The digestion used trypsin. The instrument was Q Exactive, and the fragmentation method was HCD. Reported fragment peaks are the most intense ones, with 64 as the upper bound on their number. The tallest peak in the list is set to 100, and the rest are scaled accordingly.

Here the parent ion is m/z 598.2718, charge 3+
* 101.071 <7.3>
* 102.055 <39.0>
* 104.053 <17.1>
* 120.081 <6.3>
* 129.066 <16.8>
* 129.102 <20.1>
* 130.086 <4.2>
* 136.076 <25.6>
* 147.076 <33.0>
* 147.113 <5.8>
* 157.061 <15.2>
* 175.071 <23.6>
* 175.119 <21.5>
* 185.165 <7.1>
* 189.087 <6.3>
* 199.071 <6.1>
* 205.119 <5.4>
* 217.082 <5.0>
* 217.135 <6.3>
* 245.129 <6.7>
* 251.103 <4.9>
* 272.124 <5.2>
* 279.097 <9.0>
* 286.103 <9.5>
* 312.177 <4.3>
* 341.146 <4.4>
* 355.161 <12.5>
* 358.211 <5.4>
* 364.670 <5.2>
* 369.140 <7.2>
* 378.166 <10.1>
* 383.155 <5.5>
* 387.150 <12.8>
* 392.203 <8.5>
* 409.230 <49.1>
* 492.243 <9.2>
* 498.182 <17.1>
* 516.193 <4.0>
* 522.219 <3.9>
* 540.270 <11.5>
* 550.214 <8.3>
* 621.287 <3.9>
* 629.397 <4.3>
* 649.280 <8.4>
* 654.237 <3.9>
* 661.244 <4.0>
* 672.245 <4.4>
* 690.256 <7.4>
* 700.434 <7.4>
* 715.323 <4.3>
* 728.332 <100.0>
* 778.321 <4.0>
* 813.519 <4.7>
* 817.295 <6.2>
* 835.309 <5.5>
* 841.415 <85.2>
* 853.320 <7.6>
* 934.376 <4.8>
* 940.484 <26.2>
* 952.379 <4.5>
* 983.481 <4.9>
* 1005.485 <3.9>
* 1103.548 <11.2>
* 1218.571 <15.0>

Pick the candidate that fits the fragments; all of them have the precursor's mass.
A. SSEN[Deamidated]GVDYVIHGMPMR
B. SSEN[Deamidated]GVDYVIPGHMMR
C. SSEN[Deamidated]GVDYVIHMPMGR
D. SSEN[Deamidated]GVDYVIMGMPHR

(D)
The b and y ions that match come to 11 for A, 11 for B, 11 for C and 15 for D.

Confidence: 95%
Fragment matches: 728.332 = y6, 841.415 = y7, 409.230 = y3, 102.055 = immonium E, 147.076 = a2, 940.484 = y8, 136.076 = immonium Y, 175.071 = b2, 175.119 = y1, 104.053 = immonium M, 157.061 = b2-H2O, 1218.571 = y10, 387.150 = int(N[Deamidated]GVD), 540.270 = y4, 1103.548 = y9, 378.166 = int(VDY), 286.103 = b3-H2O, 279.097 = int(DY), 392.203 = y3-NH3, 853.320 = b8, 690.256 = b7, 189.087 = int(SE-CO), 199.071 = int(SE-H2O), 835.309 = b8-H2O, 205.119 = y3^2, 272.124 = int(N[Deamidated]GV), 364.670 = y6^2, 217.082 = int(SE), 251.103 = int(DY-CO), 934.376 = b9-H2O, 952.379 = b9, 672.245 = b7-H2O, 312.177 = y2